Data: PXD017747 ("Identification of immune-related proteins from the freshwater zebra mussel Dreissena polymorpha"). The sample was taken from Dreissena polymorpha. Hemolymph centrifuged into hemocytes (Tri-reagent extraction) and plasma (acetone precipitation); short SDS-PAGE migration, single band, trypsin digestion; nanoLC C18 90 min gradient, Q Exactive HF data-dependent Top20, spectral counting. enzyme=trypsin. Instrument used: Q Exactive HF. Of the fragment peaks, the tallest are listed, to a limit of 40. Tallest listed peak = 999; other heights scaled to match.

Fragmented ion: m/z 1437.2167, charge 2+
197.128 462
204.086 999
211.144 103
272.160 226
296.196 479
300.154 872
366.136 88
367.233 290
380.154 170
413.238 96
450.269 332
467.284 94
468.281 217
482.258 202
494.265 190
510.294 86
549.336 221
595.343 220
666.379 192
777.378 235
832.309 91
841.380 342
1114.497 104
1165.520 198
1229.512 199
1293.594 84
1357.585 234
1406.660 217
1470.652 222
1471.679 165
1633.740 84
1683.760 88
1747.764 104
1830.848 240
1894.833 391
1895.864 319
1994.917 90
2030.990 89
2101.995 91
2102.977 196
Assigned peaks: 494.265 y_4 | 841.380 y_7 +SME | 1114.497 y_9 +C[Carbamidomethyl]I | 1229.512 y_10 +D | 1357.585 y_11 +Q | 1470.652 y_12 +L | 1633.740 y_13 +Y | 1747.764 y_14 +N | 1894.833 y_15 +F | 300.154 b_3 +GEI | 413.238 b_4 +L | 510.294 b_5 +P | 777.378 y_7-CH4SO | 1165.520 y_10-CH4SO | 1406.660 y_12-CH4SO | 1683.760 y_14-CH4SO | 1830.848 y_15-CH4SO | 2101.995 y_18-CH4SO | 272.160 a_3 | 296.196 int(PVV) | 367.233 int(PVVA) | 468.281 int(PVVAT)
Best hit: GEILPVVATVFNYLQDC[Carbamidomethyl]ISMEVTM[Oxidation]K - fairly high, 95%
Formula: C127H205N29O40S3; Calculated monoisotopic mass: 2872.4061 Da; Error: +4.4 ppm; Share of listed intensity explained: 56%; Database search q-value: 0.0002; Order taken from the database: G1-I3, V6-V10, C17-I18, S19-E21, V22-K25